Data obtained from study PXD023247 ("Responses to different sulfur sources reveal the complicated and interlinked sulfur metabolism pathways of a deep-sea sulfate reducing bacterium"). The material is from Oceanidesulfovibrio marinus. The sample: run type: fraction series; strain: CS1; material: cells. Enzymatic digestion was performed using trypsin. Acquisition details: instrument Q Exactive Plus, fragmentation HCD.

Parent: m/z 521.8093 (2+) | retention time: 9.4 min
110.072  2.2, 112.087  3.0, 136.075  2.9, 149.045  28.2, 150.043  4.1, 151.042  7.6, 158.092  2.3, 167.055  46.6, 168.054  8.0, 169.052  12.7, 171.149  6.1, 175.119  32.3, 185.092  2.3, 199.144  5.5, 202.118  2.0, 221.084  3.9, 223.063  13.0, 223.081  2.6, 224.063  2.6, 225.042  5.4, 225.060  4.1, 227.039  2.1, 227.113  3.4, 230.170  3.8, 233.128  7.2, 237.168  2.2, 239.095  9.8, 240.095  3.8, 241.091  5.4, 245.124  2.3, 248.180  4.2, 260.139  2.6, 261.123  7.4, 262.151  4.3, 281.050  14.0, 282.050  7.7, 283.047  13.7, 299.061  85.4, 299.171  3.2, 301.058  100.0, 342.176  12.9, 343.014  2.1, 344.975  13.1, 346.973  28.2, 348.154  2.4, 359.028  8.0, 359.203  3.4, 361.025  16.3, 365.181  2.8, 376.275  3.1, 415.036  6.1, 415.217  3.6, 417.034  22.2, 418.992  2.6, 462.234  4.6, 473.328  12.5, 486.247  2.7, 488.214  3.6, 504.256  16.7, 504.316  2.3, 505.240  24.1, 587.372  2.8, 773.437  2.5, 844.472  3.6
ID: VVAGENPK(tmt), medium, 70%
Observed mass: 1041.604 Da
Peak annotations: y2+ at 473.33, a2+ at 171.15, b2+ at 199.14, cleaved tag at 230.17, y6+ at 844.47, y1+ at 376.28, y3+ at 587.37, y5+ at 773.44